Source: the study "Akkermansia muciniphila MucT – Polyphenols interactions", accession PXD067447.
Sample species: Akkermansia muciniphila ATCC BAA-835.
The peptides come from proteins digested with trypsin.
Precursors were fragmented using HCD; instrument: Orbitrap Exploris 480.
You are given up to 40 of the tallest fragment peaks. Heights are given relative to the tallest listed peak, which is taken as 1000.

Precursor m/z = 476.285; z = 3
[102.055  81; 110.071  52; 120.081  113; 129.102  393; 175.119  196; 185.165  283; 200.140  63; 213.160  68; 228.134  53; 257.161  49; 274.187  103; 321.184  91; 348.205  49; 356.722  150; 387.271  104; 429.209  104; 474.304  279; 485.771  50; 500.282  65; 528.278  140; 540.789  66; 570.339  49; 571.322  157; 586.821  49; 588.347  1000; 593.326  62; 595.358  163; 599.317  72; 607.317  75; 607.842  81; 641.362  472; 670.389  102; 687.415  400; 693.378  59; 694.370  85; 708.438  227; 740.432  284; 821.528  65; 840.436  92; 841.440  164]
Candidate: VLKGQDVVNSIVR [0.99]
Chemical formula: C62H111N19O19; Matched intensity: 62%; Cleavages seen: 8 of 12; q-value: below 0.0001; Protein match: Peptidyl-prolyl cis-trans isomerase (Amuc_0949, B2UQP6); Position in protein: 148-160; Taxon: Akkermansia muciniphila; Measured neutral mass: 1425.833 Da; Order not shown by the fragments: V1-L2, K3-D6
Peaks accounted for:
  588.347 y5
  641.362 b6
  687.415 y6
  740.432 b7
  185.165 a2
  474.304 y4
  175.119 y1
  571.322 y5-17
  429.209 internal KGQD
  387.271 y3
  274.187 y2
  670.389 y6-17
  321.184 b6^2
  607.842 y11^2
  213.160 b2
  257.161 y2-17
  570.339 y5-18